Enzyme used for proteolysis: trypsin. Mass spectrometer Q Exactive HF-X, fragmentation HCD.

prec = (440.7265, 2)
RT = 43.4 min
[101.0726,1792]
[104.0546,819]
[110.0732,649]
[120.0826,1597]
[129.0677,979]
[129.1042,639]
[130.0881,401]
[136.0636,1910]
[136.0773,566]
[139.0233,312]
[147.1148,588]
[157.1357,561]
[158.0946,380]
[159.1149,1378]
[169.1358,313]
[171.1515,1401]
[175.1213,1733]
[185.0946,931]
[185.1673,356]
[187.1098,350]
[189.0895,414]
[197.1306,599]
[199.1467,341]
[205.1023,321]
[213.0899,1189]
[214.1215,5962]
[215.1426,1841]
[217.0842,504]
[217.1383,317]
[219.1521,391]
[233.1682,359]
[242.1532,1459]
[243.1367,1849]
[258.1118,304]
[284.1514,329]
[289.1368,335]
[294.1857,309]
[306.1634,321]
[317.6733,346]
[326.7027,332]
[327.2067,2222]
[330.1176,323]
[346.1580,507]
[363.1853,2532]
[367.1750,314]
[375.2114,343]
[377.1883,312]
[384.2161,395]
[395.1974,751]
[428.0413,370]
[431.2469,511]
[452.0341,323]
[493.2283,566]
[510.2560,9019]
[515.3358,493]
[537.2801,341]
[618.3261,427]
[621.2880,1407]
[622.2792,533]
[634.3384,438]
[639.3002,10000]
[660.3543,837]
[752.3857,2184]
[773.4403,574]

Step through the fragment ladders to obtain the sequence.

From precursor m/z 440.7265 and charge 2+, the neutral mass comes to 879.438 Da.

The y ions, taken from the C-terminus, build up from water plus a proton (19.018):
y1 175.1213: +156.1035 = R
y2 306.1634: +131.0421 = M
y3 363.1853: +57.0219 = G
y4 510.2560: +147.0707 = F
y5 639.3002: +129.0442 = E
y6 752.3857: +113.0855 = L/I
Last y ion to MH+: 128.06 = a gap (could be Q, or A + G, in either order)

b series, read from the N-terminus, starting from a proton (1.007):
b 129.0677: +128.0604 = a gap (could be Q, or A + G, in either order)
b 242.1532: +113.0855 = L/I

Reading, N- to C-terminus: <gap 128.0604>LEFGMR (unresolved stretches are given as masses). Leu and Ile weigh the same, so both are written L.

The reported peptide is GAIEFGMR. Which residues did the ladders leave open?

128.0604 = GA (calculated 128.059)
Peptide mass: 879.427 Da (calculated).

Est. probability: 0.99
Fragment annotation: 175.1213 -> y1 +R, 306.1634 -> y2 +M, 363.1853 -> y3 +G, 510.2560 -> y4 +F, 639.3002 -> y5 +E, 752.3857 -> y6 +I, 129.0677 -> b2 +GA, 242.1532 -> b3 +I, 158.0946 -> y1-NH3, 289.1368 -> y2-NH3, 346.1580 -> y3-NH3, 493.2283 -> y4-NH3, 621.2880 -> y5-H2O, 622.2792 -> y5-NH3, 101.0726 -> a2, 215.1426 -> int IE-CO, 243.1367 -> int IE, 104.0546 -> imm M, 120.0826 -> imm F